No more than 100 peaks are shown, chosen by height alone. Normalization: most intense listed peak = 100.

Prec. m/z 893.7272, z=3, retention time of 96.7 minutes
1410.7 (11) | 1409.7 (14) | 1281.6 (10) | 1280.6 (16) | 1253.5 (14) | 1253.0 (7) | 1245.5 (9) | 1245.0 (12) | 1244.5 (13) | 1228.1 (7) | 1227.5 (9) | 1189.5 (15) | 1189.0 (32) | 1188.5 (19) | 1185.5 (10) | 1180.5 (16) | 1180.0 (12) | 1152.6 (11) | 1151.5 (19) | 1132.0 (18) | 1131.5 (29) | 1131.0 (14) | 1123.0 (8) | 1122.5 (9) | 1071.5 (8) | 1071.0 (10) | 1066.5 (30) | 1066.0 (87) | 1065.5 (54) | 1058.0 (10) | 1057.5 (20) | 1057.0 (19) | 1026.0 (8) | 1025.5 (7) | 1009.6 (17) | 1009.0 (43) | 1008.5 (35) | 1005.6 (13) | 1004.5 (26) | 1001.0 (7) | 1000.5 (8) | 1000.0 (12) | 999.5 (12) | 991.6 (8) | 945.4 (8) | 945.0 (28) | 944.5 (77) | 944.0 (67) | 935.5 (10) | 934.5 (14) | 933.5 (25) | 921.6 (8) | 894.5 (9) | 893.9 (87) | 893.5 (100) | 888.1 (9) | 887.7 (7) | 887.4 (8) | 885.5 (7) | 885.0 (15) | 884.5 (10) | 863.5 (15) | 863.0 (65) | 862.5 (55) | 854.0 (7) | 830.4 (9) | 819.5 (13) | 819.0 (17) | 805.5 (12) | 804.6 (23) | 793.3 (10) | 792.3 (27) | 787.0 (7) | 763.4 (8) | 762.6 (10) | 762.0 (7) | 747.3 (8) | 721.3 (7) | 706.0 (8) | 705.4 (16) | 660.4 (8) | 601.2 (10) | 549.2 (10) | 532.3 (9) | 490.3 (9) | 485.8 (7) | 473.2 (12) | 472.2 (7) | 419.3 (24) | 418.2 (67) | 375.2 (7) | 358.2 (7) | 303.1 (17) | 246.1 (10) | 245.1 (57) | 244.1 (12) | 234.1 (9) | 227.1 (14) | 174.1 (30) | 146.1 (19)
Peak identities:
- 944.0: y17++
- 862.5: y16++
- 1065.5: y19++
- 1008.5: y18++
- 1189.0: y21++
- 1004.5: y10
- 933.5: y9
- 804.6: y8
- 1151.5: y11
- 819.0: y15++
- 1280.6: y12
- 705.4: y13++
- 1131.0: b19++ or y20++
- 1409.7: y13
- 934.5: y9 isotope
- 1005.6: y10 isotope
- 805.5: y8 isotope
- 1152.6: y11 isotope
- 1410.7: y13 isotope
- 1281.6: y12 isotope
- 532.3: y5
- 888.1: precursor-H2O+++
- 234.1: y2
- 660.4: y6
- 747.3: y7
- 762.0: y14++
- 1025.5: b8-H2O
- 1253.0: y22++
Proposed sequence: [Carbamyl]-MEDMNEYSNIEEFAEGSKINASK
Probability: 40%

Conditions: Organism: Homo sapiens. Digest: trypsin. Fragmentation: HCD; instrument: Orbitrap Fusion Lumos. Expect fragment mass errors of up to 0.5 m/z.